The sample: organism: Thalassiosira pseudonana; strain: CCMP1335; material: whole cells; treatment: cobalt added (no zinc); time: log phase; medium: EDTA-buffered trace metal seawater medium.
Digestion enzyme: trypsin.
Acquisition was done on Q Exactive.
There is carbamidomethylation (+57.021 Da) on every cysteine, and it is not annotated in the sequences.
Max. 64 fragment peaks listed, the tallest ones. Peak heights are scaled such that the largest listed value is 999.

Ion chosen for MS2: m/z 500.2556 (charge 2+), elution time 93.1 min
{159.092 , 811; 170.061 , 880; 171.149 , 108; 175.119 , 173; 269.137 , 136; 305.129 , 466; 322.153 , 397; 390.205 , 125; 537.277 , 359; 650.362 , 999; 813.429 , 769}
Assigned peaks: Imm-W = 159.092, y1 = 175.119, a2 = 322.153, y3 = 390.205, y4 = 537.277, y5 = 650.362, y6 = 813.429
Top hit: WYLFNTR 99%
PTMs: none
Formula: C49H66N12O11
Calculated monoisotopic mass: 998.4974 Da
Explained intensity: 70%
Backbone bonds with an ion: 5 of 6
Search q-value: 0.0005
Stretches of unproven order: N5-T6